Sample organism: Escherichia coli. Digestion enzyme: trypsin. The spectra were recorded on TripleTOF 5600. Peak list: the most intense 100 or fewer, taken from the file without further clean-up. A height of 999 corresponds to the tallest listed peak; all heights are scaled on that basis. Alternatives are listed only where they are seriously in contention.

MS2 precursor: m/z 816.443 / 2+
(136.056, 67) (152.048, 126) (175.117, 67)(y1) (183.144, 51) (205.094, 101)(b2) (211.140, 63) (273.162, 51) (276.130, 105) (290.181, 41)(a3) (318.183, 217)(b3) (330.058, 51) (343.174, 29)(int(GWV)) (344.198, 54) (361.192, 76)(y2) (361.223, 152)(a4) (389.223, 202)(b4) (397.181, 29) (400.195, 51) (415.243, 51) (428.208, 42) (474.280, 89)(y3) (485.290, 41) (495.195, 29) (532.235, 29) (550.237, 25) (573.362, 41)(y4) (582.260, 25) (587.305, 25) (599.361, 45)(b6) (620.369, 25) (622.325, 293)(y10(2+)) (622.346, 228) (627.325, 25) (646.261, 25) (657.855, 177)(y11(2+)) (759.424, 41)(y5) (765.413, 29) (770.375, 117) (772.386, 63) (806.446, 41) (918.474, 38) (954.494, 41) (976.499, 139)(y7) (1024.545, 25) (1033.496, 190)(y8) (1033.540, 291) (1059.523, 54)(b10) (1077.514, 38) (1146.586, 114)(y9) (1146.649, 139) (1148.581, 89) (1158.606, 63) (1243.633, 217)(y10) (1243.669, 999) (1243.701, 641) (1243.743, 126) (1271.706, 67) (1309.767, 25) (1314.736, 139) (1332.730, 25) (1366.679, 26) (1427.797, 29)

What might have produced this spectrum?
FGLAPLGC(cam)GWVIWR
Confidence: 99%

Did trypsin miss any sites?
It has none.

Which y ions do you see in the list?
y1, y2, y3, y4, y5, y7, y8, y9, y10 and y11.

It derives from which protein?
Glutamate decarboxylase alpha (gadA, P58228), residues 277 to 290 (shared; other genes: 1).